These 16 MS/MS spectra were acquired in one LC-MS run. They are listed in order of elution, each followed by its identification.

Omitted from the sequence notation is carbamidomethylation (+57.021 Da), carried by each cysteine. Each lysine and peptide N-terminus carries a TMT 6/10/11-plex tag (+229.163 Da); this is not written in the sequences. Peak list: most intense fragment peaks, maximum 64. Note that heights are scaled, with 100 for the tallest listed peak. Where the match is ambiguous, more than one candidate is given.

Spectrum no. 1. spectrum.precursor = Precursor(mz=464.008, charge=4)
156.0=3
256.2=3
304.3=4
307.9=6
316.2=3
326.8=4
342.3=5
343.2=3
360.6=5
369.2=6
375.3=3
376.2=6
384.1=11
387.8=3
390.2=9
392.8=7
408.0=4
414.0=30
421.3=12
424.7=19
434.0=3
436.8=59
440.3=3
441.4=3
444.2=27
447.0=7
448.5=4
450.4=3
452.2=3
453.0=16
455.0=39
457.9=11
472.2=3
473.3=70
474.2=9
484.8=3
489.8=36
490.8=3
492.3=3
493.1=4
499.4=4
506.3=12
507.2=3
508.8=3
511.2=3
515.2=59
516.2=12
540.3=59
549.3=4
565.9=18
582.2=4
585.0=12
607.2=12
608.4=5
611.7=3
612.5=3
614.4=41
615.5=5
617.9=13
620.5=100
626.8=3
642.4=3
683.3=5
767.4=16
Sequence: VDAVCTHRPDPK
Match confidence: confident, 99%
Assignments:
376.2: y1
473.3: y2
421.3: y5++
489.8: y6++
540.3: y7++
620.5: y8++
414.0: y8+++
444.2: b2
515.2: b3
614.4: b4
585.0: b8++
390.2: b8+++
474.2: y2 isotope
516.2: b3 isotope
615.5: b4 isotope

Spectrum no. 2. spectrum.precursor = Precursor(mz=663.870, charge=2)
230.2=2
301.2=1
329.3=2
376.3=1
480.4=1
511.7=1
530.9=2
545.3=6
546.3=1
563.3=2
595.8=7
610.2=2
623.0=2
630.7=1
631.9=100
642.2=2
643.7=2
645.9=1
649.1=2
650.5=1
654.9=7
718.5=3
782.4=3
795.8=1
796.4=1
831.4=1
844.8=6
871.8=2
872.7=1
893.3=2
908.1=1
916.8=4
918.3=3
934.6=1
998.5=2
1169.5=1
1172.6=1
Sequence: VTDTASM(ox)K
Match confidence: probable, 90%
Assignments:
376.3: y1
610.2: y3
782.4: y5
545.3: b3
654.9: precursor-H2O++
546.3: b3 isotope

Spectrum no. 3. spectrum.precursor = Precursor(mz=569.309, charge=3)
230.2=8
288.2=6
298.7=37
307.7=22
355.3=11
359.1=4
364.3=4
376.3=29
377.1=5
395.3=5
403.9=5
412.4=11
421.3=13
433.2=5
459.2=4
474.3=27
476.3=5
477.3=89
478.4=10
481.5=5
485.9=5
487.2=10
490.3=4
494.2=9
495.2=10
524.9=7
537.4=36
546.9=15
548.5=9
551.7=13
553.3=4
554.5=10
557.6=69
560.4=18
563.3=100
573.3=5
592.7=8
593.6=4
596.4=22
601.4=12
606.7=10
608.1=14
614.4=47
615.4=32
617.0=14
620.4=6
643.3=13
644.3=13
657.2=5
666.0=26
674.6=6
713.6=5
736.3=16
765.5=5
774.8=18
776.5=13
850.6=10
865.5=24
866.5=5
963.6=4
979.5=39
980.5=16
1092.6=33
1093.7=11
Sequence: EDVYENLHTK
Match confidence: confident, 99%
Assignments:
376.3: y1
477.3: y2
614.4: y3
307.7: y3++
364.3: y4++
421.3: y5++
485.9: y6++
617.0: y8++
674.6: y9++
474.3: b2
573.3: b3
736.3: b4
865.5: b5
433.2: b5++
979.5: b6
490.3: b6++
1092.6: b7
546.9: b7++
666.0: b9++
596.4: y3-H2O
412.4: y5-H2O++
608.1: y8-H2O++
563.3: precursor-H2O+++
377.1: y1 isotope
478.4: y2 isotope
866.5: b5 isotope
980.5: b6 isotope
1093.7: b7 isotope

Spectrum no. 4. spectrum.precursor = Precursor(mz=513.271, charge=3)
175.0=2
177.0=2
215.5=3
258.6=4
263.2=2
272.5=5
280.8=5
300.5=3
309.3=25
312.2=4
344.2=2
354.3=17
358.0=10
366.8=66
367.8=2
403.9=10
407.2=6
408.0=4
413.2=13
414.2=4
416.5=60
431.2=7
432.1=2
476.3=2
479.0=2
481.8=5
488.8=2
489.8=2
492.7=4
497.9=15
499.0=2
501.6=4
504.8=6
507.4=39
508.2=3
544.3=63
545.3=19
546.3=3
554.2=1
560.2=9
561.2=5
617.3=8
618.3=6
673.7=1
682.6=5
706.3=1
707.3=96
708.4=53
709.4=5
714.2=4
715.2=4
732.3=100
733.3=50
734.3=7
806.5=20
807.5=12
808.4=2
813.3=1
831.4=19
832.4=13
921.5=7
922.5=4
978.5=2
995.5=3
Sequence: DSLYVNGFTHR
Match confidence: confident, 99%
Assignments:
175.0: y1
312.2: y2
413.2: y3
560.2: y4
617.3: y5
309.3: y5++
921.5: b6
978.5: b7
489.8: b7++
507.4: precursor-H2O+++
922.5: b6 isotope

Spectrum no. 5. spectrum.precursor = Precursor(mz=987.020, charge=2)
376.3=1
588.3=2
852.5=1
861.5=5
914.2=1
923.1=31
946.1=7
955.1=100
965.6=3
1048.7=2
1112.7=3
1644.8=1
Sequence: VTTSQDM(ox)LSIM(ox)EK
Match confidence: probable, 90%
Assignments:
376.3: y1
852.5: y5
965.6: y6
1112.7: y7
1644.8: y12
861.5: b6

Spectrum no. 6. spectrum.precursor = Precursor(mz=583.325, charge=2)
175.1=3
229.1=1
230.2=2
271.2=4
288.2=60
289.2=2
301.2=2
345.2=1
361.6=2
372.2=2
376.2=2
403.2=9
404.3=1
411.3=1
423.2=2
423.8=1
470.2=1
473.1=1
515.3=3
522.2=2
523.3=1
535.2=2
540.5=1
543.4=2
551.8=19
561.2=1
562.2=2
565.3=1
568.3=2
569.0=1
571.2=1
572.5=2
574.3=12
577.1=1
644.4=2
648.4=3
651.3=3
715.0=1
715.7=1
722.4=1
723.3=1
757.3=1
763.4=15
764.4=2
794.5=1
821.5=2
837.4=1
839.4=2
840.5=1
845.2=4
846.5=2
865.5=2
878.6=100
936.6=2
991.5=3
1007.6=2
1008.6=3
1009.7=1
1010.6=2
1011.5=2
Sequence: DVAFTDLR
Match confidence: confident, 98%
Assignments:
175.1: y1
288.2: y2
403.2: y3
651.3: y5
361.6: y6++
515.3: b3
763.4: b5
878.6: b6
991.5: b7
271.2: y2-NH3
574.3: precursor-H2O++
404.3: y3 isotope
764.4: b5 isotope

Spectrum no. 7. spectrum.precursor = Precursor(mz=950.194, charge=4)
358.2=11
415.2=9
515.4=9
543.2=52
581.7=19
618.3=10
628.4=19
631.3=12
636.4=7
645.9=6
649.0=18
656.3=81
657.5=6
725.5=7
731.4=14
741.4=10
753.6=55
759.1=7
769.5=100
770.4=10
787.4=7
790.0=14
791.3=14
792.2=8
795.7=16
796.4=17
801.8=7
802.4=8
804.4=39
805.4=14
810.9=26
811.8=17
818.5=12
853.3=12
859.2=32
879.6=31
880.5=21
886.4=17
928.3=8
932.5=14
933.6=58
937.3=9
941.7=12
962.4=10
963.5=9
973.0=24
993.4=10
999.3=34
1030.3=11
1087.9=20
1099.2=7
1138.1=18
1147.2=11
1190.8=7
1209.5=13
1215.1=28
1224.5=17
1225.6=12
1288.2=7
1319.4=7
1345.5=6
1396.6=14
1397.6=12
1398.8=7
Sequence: LCGACGNFDGDQTNDWHDSQEKPAMEK
Match confidence: confident, 99%
Assignments:
636.4: y3
804.4: y5
645.9: y7++
753.6: y9++
810.9: y10++
879.6: y11++
1030.3: y13++
859.2: y18+++
1345.5: y19++
1099.2: y25+++
631.3: b4
791.3: b5
962.4: b7
1224.5: b9
1396.6: b11
928.3: b15++
1147.2: b18++
1190.8: b19++
1319.4: b21++
358.2: y1-H2O
618.3: y3-H2O
787.4: y5-NH3
792.2: b5 isotope
805.4: y5 isotope
1225.6: b9 isotope
1397.6: b11 isotope

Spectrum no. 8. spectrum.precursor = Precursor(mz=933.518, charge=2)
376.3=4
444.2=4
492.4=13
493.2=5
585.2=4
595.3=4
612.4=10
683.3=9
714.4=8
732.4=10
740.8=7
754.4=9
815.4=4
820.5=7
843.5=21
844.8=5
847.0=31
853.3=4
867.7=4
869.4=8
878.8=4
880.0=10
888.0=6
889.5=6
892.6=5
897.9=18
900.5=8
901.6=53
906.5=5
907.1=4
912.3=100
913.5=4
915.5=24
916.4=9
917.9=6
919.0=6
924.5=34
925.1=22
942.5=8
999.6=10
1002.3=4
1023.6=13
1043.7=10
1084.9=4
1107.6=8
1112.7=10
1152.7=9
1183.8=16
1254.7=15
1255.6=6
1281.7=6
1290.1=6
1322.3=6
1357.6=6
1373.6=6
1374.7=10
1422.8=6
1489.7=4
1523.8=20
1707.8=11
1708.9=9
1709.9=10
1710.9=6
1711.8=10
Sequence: INQEEVGLAAPAPTAR
Match confidence: confident, 99%
Assignments:
444.2: y4
612.4: y6
683.3: y7
754.4: y8
867.7: y9
1023.6: y11
1152.7: y12
1281.7: y13
1523.8: y15
585.2: b3
714.4: b4
843.5: b5
942.5: b6
999.6: b7
1112.7: b8
1183.8: b9
1254.7: b10
1422.8: b12
595.3: y6-NH3
906.5: y10-H2O
1255.6: b10 isotope

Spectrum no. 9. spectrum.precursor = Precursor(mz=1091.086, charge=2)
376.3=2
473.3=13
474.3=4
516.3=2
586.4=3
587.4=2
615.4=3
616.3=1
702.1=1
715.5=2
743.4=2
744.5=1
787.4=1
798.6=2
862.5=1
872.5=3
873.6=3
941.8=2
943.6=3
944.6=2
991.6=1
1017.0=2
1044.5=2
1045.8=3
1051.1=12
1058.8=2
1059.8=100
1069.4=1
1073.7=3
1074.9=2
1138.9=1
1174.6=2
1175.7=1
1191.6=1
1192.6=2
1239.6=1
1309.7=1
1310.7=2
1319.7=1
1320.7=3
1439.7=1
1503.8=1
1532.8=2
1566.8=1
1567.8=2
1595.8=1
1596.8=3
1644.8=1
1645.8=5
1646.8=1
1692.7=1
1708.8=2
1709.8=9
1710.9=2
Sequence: ANTVQEATFQM(ox)ELPK
Match confidence: probable, 90%
Assignments:
376.3: y1
473.3: y2
586.4: y3
862.5: y5
615.4: b4
743.4: b5
872.5: b6
943.6: b7
1044.5: b8
1319.7: b10
1595.8: b12
1708.8: b13
474.3: y2 isotope
616.3: b4 isotope
744.5: b5 isotope
944.6: b7 isotope

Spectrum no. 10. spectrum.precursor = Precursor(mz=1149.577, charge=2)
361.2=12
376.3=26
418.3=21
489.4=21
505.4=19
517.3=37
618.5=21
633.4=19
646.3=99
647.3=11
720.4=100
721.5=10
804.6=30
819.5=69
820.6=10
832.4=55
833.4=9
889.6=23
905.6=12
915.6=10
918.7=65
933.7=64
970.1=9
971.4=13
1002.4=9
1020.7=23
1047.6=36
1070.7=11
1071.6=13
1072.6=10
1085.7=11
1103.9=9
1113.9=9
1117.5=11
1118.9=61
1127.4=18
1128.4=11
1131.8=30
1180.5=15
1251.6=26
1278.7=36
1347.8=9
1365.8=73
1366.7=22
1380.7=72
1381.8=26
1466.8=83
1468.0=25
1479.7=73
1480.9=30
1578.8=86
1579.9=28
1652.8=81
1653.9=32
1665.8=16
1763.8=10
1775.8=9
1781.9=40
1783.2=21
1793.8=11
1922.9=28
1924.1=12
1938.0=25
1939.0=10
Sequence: MGVEWTSCAEVVSQEK
Match confidence: confident, 99%
Assignments:
376.3: y1
505.4: y2
633.4: y3
720.4: y4
819.5: y5
918.7: y6
1047.6: y7
1278.7: y9
1365.8: y10
1466.8: y11
1652.8: y12
1781.9: y13
1938.0: y15
361.2: b1
418.3: b2
517.3: b3
646.3: b4
832.4: b5
933.7: b6
1020.7: b7
1180.5: b8
1251.6: b9
1380.7: b10
1479.7: b11
1578.8: b12
1665.8: b13
1793.8: b14
1922.9: b15
1347.8: y10-H2O
1763.8: y13-H2O
915.6: b6-H2O
1002.4: b7-H2O
489.4: a3
905.6: a6
647.3: b4 isotope
721.5: y4 isotope
820.6: y5 isotope
833.4: b5 isotope
1366.7: y10 isotope
1381.8: b10 isotope
1468.0: y11 isotope
1480.9: b11 isotope
1579.9: b12 isotope
1653.9: y12 isotope
1924.1: b15 isotope
1939.0: y15 isotope

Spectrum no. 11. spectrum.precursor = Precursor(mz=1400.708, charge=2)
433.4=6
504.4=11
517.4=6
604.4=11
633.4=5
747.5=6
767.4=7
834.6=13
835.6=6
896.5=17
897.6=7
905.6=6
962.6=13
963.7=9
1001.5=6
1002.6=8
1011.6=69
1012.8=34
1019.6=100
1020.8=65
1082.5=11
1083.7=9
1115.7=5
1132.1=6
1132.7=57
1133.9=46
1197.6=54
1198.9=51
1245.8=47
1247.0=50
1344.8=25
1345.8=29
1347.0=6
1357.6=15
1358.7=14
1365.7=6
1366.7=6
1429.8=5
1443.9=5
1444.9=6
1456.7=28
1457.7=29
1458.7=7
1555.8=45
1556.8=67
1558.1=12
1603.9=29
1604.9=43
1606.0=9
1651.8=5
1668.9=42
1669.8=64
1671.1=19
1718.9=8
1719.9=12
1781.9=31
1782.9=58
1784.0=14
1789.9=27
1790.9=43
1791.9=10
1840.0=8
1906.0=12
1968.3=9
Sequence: SSLSYEDADCVVIIGGASNEAGK
Match confidence: confident, 99%
Assignments:
433.4: y2
504.4: y3
633.4: y4
747.5: y5
834.6: y6
905.6: y7
962.6: y8
1019.6: y9
1132.7: y10
1245.8: y11
1344.8: y12
1443.9: y13
1603.9: y14
1718.9: y15
1789.9: y16
517.4: b3
604.4: b4
767.4: b5
896.5: b6
1011.6: b7
1082.5: b8
1197.6: b9
1357.6: b10
1456.7: b11
1555.8: b12
1668.9: b13
1781.9: b14
1001.5: y9-H2O
1002.6: y9-NH3
1115.7: y10-NH3
1651.8: b13-NH3
835.6: y6 isotope
897.6: b6 isotope
963.7: y8 isotope
1020.8: y9 isotope
1083.7: b8 isotope
1133.9: y10 isotope
1358.7: b10 isotope
1457.7: b11 isotope

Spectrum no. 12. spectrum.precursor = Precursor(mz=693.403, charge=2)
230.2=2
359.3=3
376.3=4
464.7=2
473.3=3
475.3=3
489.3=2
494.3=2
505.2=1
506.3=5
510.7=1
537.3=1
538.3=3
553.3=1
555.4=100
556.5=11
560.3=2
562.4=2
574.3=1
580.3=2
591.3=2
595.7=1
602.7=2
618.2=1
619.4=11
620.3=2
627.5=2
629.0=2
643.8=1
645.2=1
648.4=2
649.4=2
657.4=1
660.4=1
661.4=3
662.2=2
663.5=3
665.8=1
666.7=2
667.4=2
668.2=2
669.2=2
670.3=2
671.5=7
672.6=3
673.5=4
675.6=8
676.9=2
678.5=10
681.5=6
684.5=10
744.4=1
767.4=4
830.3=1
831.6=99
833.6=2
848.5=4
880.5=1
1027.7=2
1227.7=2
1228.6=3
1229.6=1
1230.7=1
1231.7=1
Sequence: EFLPDPALVR
Match confidence: confident, 99%
Assignments:
555.4: y5
767.4: y7
1027.7: y9
359.3: b1
506.3: b2
619.4: b3
831.6: b5
538.3: y5-NH3
684.5: precursor-H2O++
556.5: y5 isotope
620.3: b3 isotope

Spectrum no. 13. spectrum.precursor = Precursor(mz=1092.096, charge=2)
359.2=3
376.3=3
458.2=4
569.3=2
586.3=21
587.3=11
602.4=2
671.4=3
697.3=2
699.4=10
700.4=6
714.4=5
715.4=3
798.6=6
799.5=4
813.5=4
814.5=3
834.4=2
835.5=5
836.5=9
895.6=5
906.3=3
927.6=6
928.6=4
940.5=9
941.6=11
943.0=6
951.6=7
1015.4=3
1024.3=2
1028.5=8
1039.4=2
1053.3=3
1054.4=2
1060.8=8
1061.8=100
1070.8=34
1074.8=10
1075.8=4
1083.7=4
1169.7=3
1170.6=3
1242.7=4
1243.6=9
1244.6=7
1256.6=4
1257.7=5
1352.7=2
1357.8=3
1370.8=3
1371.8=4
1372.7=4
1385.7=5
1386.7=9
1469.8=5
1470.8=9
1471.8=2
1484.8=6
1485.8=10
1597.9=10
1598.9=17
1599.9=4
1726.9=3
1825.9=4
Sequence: LEELPEDDANLLPEK
Match confidence: probable, 90%
Assignments:
376.3: y1
602.4: y3
1243.6: y9
1372.7: y10
1469.8: y11
714.4: b4
940.5: b6
1170.6: b8
359.2: y1-NH3
1244.6: y9 isotope

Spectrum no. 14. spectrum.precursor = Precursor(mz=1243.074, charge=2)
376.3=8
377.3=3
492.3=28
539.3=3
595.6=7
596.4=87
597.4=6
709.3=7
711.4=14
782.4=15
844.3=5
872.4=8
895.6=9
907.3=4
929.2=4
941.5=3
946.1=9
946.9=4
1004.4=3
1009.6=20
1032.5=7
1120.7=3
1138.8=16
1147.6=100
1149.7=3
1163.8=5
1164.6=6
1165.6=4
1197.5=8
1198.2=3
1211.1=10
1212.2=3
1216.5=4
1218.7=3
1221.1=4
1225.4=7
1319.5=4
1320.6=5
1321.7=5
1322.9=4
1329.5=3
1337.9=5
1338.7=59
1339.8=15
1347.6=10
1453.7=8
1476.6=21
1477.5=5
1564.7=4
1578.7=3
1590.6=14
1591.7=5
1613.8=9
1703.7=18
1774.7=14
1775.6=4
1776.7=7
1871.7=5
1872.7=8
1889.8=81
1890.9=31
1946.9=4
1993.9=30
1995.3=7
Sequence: FDGCYCDSLENLADGYK
Match confidence: confident, 99%
Assignments:
376.3: y1
539.3: y2
596.4: y3
711.4: y4
782.4: y5
895.6: y6
1009.6: y7
1338.7: y10
1453.7: y11
1613.8: y12
1776.7: y13
1993.9: y15
377.3: b1
492.3: b2
709.3: b4
872.4: b5
1032.5: b6
1147.6: b7
1347.6: b9
1476.6: b10
1590.6: b11
1703.7: b12
1774.7: b13
1889.8: b14
1946.9: b15
1120.7: y8-H2O
1320.6: y10-H2O
1321.7: y10-NH3
1216.5: b8-H2O
1329.5: b9-H2O
1871.7: b14-H2O
1872.7: b14-NH3
844.3: a5
1004.4: a6
1319.5: a9
597.4: y3 isotope
1339.8: y10 isotope
1477.5: b10 isotope
1591.7: b11 isotope
1775.6: b13 isotope
1890.9: b14 isotope

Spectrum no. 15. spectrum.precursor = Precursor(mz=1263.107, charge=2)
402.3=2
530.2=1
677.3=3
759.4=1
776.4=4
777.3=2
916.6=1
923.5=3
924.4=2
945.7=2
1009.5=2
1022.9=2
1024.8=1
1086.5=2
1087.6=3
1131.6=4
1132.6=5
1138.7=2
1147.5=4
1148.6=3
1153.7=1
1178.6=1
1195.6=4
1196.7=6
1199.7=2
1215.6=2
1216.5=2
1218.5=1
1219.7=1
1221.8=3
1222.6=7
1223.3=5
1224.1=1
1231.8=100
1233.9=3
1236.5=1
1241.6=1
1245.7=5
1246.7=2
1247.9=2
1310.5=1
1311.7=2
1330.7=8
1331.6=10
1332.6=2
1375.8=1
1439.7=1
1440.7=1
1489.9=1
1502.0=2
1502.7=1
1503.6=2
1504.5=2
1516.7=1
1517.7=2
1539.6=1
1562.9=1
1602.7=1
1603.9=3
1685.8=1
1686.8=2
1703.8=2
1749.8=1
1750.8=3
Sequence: GDQFVFYEDWGENM(ox)VSK
Match confidence: probable, 90%
Assignments:
1009.5: y7
1195.6: y8
402.3: b2
677.3: b4
776.4: b5
923.5: b6
1215.6: b8
1330.7: b9
1516.7: b10
777.3: b5 isotope
924.4: b6 isotope

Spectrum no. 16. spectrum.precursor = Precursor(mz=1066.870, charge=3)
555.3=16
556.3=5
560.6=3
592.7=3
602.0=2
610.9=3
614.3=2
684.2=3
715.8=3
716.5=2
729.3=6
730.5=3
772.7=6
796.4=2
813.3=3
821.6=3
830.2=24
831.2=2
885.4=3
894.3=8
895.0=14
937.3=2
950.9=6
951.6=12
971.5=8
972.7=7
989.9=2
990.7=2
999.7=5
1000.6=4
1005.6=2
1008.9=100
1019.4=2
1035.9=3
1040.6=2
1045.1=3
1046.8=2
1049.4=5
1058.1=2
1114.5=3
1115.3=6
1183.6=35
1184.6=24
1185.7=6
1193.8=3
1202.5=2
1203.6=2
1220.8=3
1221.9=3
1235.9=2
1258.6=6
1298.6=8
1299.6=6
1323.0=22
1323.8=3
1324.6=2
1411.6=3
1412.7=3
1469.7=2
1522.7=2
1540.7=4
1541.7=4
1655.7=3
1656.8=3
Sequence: RLDDYLNTPLLDEIDPDSAEEPPVSR
Match confidence: confident, 99%
Assignments:
555.3: y5
813.3: y7
971.5: y9
1183.6: y11
1298.6: y12
1411.6: y13
1540.7: y14
1655.7: y15
614.3: b3
729.3: b4
1005.6: b6
1220.8: b8
610.9: b8++
830.2: b12++
950.9: b14++
1008.9: b15++
1193.8: b19++
1323.0: b21++
556.3: y5 isotope
730.5: b4 isotope
1184.6: y11 isotope
1221.9: b8 isotope
1412.7: y13 isotope
1541.7: y14 isotope
1656.8: y15 isotope

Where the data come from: Biological source: Homo sapiens. Sample details: material: bronchoalveolar lavage fluid supernatant; mixed groups: active TB pretreatment and end of treatment in one TMT set; extract: albumin and IgG depleted, C18 StageTip fractionated peptides; fraction: fraction 3. Digestion: trypsin. The instrument in this experiment was Orbitrap Fusion Lumos; ions were fragmented by CID. The fragment scans are low resolution (about ±0.5 m/z).